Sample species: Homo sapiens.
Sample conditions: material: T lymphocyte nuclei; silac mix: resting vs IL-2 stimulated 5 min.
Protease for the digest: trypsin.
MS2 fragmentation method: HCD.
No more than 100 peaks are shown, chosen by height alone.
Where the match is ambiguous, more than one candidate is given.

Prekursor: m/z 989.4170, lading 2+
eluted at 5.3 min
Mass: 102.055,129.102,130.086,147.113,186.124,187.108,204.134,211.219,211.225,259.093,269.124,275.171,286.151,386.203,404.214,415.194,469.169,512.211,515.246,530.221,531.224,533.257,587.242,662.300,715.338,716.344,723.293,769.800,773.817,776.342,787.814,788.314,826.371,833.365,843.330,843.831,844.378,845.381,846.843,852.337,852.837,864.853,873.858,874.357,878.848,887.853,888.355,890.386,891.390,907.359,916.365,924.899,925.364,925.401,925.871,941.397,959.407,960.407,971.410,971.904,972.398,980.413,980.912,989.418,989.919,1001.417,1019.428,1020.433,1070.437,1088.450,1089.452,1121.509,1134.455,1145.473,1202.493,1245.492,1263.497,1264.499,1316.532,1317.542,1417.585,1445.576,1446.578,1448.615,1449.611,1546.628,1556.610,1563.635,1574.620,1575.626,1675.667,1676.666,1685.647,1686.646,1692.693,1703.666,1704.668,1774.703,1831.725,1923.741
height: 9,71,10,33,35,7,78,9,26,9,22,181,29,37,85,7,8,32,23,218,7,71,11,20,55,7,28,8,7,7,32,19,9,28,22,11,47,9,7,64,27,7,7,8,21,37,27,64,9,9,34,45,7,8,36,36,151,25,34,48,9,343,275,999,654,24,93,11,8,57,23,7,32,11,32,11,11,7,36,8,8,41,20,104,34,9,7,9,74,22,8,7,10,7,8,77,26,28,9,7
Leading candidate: EREDGKEDEGGNEEEAGK, 99%
PTMs: none
Chemical formula: C76H120N24O38
Precursor mass error: -0.0 ppm
Explained intensity: 96%
Species: Homo sapiens
Order not shown by the fragments: none
Ions assigned: {"147.11": "y1", "204.13": "y2", "275.17": "y3", "404.21": "y4", "533.26": "y5", "662.30": "y6", "776.34": "y7", "833.37": "y8", "890.39": "y9", "1019.43": "y10", "1134.46": "y11", "1263.50": "y12", "1448.62": "y14", "1563.64": "y15", "1692.69": "y16", "846.84": "y16^2+", "924.90": "y17^2+", "286.15": "b2", "415.19": "b3", "530.22": "b4", "587.24": "b5", "715.34": "b6", "844.38": "b7", "959.41": "b8", "1088.45": "b9", "1145.47": "b10", "1202.49": "b11", "1316.53": "b12", "1445.58": "b13", "723.29": "b13^2+", "1574.62": "b14", "787.81": "b14^2+", "1703.67": "b15", "852.34": "b15^2+", "1774.70": "b16", "887.85": "b16^2+", "1831.73": "b17", "916.37": "b17^2+", "129.10": "y1-H2O", "130.09": "y1-NH3", "186.12": "y2-H2O", "187.11": "y2-NH3", "386.20": "y4-H2O", "515.25": "y5-H2O", "1001.42": "y10-H2O", "1245.49": "y12-H2O", "1546.63": "y15-NH3", "773.82": "y15-NH3^2+", "1675.67": "y16-NH3", "269.12": "b2-NH3", "512.21": "b4-H2O", "826.37": "b7-H2O", "941.40": "b8-H2O", "1070.44": "b9-H2O", "1556.61": "b14-H2O", "1685.65": "b15-H2O", "843.33": "b15-H2O^2+", "878.85": "b16-H2O^2+", "907.36": "b17-H2O^2+", "102.06": "a1", "1417.59": "a13", "980.41": "prec-H2O^2+", "989.42": "prec^2+", "259.09": "EE internal", "531.22": "b4 isotope", "716.34": "b6 isotope", "788.31": "b14^2+ isotope", "843.83": "b15-H2O^2+ isotope", "845.38": "b7 isotope", "852.84": "b15^2+ isotope", "888.36": "b16^2+ isotope", "891.39": "y9 isotope", "925.40": "y17^2+ isotope", "960.41": "b8 isotope", "980.91": "prec-H2O^2+ isotope", "989.92": "prec^2+ isotope", "1020.43": "y10 isotope", "1089.45": "b9 isotope", "1264.50": "y12 isotope", "1317.54": "b12 isotope", "1446.58": "b13 isotope", "1449.61": "y14 isotope", "1575.63": "b14 isotope", "1676.67": "y16-NH3 isotope", "1686.65": "b15-H2O isotope", "1704.67": "b15 isotope"}